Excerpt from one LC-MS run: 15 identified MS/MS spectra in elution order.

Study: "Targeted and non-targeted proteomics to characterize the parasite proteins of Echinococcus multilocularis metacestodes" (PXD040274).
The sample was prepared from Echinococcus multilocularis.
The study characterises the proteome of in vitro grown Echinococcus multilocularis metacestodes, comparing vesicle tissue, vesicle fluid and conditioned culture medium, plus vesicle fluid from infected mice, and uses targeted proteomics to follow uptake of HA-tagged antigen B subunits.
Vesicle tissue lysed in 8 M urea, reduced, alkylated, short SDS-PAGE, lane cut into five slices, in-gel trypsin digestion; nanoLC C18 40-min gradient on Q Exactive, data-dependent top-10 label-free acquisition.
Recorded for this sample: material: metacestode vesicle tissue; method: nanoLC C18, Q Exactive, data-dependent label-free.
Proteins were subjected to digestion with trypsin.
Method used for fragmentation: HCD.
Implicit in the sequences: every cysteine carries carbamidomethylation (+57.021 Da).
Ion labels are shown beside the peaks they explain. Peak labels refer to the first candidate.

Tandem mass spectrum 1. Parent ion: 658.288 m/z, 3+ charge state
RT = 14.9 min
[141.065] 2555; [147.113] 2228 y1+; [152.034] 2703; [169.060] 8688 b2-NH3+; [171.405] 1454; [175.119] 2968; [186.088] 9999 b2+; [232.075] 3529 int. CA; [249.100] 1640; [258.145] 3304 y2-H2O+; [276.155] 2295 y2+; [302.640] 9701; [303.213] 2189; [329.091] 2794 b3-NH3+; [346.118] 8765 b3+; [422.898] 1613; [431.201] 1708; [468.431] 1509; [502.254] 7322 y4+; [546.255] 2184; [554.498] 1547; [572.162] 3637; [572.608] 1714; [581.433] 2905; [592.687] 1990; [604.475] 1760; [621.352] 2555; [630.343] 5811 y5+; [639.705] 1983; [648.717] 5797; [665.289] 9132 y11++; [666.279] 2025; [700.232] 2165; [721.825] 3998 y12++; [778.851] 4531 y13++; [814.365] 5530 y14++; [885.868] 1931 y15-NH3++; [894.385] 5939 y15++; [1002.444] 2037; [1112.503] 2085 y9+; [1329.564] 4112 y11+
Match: GQCANIGCETHDKPEEK, 99%
Share of listed intensity explained: 60%
Order taken from the database: G1-Q2, G7-C8, E9-D12, P14-E15

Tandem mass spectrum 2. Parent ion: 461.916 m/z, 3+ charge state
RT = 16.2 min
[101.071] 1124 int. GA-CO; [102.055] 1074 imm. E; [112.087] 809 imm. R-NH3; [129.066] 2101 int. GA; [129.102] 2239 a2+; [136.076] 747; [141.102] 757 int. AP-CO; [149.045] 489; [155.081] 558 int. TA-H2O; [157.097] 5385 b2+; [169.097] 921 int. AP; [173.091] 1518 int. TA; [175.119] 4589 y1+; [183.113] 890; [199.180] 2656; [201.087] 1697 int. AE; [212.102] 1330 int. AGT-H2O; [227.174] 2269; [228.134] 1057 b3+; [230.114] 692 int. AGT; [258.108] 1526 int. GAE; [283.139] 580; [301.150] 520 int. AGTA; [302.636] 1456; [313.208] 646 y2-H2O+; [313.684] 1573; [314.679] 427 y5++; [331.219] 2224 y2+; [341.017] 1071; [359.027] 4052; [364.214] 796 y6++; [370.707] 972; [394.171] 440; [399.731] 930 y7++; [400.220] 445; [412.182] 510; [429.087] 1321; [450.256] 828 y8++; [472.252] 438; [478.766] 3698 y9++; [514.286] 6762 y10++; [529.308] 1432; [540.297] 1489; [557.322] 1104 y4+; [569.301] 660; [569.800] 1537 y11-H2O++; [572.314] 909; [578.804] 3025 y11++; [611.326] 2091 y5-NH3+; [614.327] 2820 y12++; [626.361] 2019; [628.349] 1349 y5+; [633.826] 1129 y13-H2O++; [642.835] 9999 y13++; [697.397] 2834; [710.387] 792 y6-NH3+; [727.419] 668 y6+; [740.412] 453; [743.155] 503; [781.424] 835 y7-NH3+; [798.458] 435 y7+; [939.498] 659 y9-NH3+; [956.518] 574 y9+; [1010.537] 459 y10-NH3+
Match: VGAEAGTAVAPERR, 99%
Share of listed intensity explained: 70%
Order taken from the database: P11-E12

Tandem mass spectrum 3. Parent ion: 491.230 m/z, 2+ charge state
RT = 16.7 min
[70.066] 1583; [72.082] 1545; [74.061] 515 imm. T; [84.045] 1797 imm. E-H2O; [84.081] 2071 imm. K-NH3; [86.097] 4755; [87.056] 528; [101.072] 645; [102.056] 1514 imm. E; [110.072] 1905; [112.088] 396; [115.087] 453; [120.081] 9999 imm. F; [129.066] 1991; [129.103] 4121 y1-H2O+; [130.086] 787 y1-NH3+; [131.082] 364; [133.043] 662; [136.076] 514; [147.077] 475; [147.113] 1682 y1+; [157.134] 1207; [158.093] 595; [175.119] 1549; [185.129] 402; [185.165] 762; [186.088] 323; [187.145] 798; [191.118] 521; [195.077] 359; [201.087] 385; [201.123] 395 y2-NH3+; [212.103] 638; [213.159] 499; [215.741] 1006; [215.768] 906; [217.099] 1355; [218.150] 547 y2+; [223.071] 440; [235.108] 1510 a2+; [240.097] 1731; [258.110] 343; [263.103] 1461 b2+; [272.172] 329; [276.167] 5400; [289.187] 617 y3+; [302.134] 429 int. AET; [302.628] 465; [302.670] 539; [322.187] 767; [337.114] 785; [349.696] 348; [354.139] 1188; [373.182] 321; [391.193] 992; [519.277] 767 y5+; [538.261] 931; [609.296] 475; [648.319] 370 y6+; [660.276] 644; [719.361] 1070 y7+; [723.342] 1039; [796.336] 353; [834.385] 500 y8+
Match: FDAETEAAK, 99%
Share of listed intensity explained: 41%
Order taken from the database: T5-E6

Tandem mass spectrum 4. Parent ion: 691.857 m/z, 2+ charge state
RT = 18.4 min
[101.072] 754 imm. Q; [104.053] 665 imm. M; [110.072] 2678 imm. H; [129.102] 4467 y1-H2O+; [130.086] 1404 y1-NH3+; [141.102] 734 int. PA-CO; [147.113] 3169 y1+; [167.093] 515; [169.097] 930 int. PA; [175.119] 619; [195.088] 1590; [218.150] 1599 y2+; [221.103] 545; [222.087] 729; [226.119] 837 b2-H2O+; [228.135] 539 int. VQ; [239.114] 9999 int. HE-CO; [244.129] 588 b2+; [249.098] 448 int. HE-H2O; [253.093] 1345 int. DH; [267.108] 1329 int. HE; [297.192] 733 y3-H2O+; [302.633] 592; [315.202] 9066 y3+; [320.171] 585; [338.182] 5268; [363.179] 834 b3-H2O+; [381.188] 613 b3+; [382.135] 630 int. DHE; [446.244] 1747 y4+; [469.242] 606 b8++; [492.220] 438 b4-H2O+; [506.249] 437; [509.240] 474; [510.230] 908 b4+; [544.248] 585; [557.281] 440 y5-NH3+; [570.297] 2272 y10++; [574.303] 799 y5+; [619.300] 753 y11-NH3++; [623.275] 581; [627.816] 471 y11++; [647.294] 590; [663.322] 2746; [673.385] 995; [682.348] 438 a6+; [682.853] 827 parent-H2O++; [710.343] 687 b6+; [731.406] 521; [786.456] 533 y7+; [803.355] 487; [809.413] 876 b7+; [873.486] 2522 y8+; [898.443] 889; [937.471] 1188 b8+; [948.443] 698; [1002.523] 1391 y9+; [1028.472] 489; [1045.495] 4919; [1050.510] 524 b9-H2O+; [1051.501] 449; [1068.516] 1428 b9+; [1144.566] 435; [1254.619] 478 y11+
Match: KDHESIVQMPAK, 99%
Share of listed intensity explained: 71%
Order taken from the database: none

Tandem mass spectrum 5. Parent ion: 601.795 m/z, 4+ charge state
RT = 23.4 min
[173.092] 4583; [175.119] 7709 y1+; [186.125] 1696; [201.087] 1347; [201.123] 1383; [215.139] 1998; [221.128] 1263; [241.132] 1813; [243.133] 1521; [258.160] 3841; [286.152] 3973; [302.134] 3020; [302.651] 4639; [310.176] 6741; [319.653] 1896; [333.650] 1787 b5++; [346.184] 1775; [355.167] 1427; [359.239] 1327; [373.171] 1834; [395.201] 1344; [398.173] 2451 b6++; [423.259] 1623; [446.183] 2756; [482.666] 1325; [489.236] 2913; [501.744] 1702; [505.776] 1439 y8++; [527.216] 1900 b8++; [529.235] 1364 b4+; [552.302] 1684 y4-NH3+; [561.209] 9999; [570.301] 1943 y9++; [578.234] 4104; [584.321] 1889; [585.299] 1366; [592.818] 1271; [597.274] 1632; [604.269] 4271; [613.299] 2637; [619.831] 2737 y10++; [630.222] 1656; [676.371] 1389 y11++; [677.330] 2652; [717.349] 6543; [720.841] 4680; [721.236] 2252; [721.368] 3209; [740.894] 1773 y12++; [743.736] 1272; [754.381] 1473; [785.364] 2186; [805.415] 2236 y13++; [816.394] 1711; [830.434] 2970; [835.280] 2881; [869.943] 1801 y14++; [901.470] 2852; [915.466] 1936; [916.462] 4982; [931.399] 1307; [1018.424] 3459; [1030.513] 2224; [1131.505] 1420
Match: QRDEHEEELVELEQAHTRR, 99%
Share of listed intensity explained: 18%
Order taken from the database: Q1-E4, L12-R18
Probably co-isolated: RECDCNESQAREDAMEIYK (4+, m/z 601.75): b2+ 286.152, y2+ 310.176, y3+ 423.259, b3+ 446.183, b4+ 561.209, b5+ 721.236, y6+ 754.381, b6+ 835.280

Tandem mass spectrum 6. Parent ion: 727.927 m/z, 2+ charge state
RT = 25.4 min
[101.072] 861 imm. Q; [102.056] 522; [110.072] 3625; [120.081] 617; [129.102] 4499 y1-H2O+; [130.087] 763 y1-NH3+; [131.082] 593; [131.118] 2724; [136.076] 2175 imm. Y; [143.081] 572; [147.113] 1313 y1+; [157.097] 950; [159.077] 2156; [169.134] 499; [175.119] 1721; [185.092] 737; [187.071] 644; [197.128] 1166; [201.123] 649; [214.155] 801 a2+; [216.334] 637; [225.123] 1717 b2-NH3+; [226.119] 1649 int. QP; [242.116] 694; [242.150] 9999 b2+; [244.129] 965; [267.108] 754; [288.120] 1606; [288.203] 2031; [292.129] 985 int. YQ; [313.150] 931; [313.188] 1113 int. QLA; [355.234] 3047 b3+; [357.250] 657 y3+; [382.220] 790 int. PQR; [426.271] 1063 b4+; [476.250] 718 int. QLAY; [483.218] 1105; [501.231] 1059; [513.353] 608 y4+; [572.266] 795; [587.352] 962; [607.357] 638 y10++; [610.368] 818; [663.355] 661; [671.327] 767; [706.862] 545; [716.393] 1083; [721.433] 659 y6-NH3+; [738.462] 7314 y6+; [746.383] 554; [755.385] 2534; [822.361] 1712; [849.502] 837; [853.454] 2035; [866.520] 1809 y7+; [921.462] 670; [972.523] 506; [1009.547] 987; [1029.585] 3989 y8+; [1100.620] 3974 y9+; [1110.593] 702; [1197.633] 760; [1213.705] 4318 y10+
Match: IQLAYQPQRPLK, 99%
Share of listed intensity explained: 56%
Order taken from the database: I1-Q2, P7-Q8, P10-L11

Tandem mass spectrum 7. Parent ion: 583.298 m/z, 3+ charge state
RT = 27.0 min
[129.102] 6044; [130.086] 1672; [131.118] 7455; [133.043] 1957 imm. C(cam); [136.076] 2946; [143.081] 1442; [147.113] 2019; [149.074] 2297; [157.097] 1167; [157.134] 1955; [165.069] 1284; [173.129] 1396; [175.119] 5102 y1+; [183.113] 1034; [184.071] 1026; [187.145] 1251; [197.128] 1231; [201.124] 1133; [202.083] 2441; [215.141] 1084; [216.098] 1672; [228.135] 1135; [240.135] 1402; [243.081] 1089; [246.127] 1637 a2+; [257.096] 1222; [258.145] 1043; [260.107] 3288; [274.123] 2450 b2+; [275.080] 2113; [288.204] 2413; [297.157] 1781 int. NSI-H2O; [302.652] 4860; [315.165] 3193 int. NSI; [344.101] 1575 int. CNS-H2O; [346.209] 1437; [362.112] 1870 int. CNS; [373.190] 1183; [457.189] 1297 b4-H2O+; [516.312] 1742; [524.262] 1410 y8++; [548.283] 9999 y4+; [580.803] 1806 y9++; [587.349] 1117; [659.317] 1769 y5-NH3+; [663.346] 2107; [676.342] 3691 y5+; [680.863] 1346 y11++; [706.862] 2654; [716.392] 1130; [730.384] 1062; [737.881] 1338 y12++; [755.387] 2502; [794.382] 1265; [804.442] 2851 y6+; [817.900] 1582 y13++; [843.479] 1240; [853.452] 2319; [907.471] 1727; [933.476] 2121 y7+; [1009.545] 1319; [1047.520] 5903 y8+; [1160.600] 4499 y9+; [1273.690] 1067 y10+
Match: LCNSIINEKQPFER, 99%
Share of listed intensity explained: 42%
Order taken from the database: P11-E13
Probably co-isolated: MQLMM(ox)GIAQK (2+, m/z 583.79): y1+ 147.113, b2+ 260.107, y3+ 346.209, b3+ 373.190, y5+ 516.312, y6+ 663.346, y8+ 907.471

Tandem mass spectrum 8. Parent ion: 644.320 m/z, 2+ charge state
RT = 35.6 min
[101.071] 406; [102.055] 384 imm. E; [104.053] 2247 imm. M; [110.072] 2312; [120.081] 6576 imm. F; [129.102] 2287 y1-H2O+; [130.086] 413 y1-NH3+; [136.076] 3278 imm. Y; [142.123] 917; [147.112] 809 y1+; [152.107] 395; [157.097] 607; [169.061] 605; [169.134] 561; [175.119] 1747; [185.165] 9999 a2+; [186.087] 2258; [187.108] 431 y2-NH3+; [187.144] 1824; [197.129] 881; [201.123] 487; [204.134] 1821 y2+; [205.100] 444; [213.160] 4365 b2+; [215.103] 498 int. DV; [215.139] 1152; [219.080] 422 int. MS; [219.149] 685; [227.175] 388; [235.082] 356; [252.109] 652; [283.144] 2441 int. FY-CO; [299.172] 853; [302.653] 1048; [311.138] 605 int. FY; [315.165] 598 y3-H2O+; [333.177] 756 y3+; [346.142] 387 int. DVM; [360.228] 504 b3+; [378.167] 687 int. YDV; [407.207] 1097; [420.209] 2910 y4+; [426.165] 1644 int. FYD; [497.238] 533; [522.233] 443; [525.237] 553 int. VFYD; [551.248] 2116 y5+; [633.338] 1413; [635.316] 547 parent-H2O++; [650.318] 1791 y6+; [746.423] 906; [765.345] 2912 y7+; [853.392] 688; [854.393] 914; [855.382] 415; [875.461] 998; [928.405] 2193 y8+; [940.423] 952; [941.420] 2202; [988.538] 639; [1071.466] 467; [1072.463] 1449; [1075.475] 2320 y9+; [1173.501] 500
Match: LVFYDVMSEGK, 99%
Share of listed intensity explained: 64%
Order taken from the database: L1-V2
Probably co-isolated: LTMSSMLDTMR (2+, m/z 643.30): y1+ 175.119, b2+ 215.139, y3+ 407.207, y4+ 522.233, y7+ 853.392, y8+ 940.423, y9+ 1071.466

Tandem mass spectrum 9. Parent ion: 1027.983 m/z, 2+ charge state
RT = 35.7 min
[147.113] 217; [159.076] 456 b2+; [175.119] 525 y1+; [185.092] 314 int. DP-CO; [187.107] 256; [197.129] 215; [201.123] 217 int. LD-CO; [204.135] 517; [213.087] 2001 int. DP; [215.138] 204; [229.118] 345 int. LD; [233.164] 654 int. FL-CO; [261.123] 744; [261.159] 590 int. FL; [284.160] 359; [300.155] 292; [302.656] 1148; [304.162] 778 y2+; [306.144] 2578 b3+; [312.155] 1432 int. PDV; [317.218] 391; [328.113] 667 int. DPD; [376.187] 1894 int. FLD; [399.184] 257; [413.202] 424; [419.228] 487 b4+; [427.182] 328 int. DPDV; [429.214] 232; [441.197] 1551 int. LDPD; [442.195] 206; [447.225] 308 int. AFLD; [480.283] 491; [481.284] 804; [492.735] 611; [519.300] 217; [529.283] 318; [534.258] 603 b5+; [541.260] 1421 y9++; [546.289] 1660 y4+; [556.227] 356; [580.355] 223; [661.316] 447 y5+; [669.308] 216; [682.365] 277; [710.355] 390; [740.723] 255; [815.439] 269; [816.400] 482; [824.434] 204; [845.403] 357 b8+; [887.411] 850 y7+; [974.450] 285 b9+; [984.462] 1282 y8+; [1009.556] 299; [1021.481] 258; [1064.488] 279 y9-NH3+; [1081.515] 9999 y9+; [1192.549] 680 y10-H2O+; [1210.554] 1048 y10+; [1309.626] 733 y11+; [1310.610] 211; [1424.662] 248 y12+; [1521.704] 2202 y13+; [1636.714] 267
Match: SAFLDPDVEPPPEDLEER, 99%
Share of listed intensity explained: 76%
Order taken from the database: S1-A2, P12-E13, L15-E16

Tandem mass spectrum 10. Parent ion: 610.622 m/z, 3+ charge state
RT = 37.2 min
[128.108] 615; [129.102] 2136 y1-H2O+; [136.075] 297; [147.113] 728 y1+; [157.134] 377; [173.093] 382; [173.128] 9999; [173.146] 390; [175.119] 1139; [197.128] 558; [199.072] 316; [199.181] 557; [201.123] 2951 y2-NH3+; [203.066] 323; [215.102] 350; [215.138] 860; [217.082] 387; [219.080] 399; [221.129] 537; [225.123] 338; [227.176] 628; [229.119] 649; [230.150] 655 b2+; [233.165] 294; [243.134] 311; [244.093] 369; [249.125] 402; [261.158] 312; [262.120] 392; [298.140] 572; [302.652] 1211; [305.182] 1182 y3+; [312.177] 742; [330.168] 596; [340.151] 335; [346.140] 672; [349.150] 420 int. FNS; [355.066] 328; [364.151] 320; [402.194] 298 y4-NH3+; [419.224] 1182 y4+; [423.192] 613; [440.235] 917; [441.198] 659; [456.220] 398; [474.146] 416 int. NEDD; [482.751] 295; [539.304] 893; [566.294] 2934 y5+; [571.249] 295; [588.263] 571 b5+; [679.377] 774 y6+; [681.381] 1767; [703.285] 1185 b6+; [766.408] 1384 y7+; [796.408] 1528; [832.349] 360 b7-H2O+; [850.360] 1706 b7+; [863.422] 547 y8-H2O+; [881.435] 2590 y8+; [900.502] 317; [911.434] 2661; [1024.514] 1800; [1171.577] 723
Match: TKNEDDFVDSLFNSAK, 99%
Share of listed intensity explained: 36%
Order taken from the database: T1-K2, N3-D5, S14-A15
Probably co-isolated: TVELDTFLDDAAVQHR (3+, m/z 610.64): y1+ 175.119, y2+ 312.177, b3+ 330.168, y3+ 440.235, y4+ 539.304, y6+ 681.381, y7+ 796.408, y8+ 911.434, y9+ 1024.514, y10+ 1171.577

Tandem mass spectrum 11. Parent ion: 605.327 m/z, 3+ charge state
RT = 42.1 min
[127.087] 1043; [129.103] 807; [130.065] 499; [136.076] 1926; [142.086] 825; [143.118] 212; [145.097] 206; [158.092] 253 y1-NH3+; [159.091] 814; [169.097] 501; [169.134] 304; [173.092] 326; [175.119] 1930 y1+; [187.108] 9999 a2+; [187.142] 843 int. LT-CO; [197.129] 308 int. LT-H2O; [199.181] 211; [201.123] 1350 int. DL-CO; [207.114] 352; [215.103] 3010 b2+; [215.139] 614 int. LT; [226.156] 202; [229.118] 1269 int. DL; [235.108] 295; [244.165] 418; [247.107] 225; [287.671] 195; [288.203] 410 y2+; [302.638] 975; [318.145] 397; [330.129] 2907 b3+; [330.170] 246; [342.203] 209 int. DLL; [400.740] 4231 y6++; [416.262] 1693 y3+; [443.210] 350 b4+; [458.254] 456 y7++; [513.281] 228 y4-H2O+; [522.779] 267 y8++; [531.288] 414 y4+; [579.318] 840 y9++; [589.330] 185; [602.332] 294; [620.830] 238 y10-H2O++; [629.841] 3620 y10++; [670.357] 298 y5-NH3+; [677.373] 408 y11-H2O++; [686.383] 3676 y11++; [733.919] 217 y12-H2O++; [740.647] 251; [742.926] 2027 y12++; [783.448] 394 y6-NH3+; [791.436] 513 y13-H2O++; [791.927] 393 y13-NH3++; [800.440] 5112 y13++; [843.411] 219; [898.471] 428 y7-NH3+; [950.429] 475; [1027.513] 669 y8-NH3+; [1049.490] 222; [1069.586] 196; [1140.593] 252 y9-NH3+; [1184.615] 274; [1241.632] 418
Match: DVDLLTLEDIRDQIR, 99%
Share of listed intensity explained: 79%
Order taken from the database: D1-V2, I10-R11

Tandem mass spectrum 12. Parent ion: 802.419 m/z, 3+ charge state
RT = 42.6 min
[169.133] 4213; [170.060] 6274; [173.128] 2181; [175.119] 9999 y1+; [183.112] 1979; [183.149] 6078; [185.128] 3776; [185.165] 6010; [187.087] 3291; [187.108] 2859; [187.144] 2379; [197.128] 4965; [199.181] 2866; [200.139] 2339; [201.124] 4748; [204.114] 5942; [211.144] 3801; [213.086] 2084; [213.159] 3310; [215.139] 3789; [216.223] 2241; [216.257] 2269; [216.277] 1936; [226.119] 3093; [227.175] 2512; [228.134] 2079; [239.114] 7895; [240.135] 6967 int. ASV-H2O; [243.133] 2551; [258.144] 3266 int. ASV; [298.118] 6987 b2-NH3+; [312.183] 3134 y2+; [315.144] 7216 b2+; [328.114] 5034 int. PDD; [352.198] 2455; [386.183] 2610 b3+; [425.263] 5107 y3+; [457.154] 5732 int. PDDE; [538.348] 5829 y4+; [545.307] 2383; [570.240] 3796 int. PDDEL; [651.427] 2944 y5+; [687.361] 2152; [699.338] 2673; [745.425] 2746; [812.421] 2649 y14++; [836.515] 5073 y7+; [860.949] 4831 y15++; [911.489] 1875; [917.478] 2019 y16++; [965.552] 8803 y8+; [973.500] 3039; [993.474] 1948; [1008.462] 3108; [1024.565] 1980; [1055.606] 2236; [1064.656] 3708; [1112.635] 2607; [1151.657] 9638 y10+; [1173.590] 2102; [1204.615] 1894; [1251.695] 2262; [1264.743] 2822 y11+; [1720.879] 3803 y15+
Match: WQASVLPDDELSVENAIILHR, 99%
Share of listed intensity explained: 44%
Order taken from the database: W1-Q2, S4-V5, D8-E10, S12-V13, N15-A16

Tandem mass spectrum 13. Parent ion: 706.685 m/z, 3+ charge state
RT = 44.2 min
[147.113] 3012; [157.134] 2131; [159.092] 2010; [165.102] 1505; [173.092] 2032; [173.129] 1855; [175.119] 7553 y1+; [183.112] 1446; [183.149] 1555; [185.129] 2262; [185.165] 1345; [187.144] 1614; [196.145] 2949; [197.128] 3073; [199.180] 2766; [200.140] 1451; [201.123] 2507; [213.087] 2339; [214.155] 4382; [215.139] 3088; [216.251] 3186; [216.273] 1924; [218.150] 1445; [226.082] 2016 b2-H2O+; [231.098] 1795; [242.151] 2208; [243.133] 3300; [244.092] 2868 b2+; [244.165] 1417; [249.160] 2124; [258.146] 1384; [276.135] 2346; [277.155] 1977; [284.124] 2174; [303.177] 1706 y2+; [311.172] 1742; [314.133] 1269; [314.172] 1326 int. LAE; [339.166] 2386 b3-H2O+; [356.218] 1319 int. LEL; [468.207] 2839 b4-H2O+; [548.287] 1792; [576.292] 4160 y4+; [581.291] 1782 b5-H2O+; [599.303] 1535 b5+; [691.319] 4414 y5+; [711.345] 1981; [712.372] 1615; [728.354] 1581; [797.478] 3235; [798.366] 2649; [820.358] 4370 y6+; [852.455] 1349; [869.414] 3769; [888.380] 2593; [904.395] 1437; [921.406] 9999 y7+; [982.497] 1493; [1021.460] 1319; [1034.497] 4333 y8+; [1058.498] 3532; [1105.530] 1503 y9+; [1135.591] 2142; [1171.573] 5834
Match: ENLELLAETALTEDCIQR, 99%
Share of listed intensity explained: 33%
Order taken from the database: E1-N2, L3-L5, L6-T9, C15-I16

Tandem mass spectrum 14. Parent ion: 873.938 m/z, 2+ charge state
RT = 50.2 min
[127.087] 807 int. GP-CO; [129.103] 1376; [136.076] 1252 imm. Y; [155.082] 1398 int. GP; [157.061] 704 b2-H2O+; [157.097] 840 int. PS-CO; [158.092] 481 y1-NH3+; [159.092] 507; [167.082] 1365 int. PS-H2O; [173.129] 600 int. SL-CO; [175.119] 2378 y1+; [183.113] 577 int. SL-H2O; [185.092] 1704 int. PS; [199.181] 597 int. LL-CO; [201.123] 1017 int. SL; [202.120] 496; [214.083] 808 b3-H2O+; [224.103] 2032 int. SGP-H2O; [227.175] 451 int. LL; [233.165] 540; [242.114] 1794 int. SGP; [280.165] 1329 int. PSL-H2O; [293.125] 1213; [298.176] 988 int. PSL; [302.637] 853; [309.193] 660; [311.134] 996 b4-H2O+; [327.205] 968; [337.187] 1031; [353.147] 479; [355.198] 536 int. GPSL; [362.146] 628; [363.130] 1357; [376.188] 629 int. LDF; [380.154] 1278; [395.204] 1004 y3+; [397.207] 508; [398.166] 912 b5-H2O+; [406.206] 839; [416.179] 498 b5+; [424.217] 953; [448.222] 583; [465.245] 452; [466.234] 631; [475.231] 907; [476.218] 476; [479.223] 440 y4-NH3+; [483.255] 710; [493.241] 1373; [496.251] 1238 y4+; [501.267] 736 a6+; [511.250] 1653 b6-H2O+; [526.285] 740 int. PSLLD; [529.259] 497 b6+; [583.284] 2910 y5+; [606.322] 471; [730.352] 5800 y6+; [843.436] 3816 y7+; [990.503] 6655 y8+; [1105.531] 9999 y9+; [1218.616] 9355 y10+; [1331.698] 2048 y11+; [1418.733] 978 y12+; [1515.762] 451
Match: SSGPSLLDFIFSTGYR, 99%
Share of listed intensity explained: 79%
Order taken from the database: S1-P4, G14-Y15

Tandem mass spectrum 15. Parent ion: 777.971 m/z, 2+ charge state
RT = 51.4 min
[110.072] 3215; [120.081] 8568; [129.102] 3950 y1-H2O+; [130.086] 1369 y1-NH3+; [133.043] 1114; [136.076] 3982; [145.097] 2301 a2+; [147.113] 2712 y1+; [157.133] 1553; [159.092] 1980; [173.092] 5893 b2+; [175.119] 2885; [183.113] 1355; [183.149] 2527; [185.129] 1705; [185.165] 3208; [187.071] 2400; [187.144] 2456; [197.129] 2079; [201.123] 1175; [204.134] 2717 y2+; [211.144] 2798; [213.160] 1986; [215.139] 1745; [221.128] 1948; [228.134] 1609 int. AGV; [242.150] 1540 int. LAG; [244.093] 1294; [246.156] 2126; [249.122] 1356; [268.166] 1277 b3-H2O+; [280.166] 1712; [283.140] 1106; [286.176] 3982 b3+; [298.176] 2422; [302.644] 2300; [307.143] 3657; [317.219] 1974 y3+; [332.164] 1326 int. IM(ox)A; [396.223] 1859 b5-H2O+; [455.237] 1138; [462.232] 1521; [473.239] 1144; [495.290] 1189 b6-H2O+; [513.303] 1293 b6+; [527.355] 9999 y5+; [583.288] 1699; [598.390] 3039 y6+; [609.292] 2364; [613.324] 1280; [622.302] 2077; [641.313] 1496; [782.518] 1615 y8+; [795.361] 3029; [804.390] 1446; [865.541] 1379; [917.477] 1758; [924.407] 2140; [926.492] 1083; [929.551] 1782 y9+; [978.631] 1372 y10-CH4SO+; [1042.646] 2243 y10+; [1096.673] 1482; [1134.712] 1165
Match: TALAGVIM(ox)ALAPLLGK, 99%
Share of listed intensity explained: 38%
Order taken from the database: T1-A2, A4-V6, A9-L10, P12-L13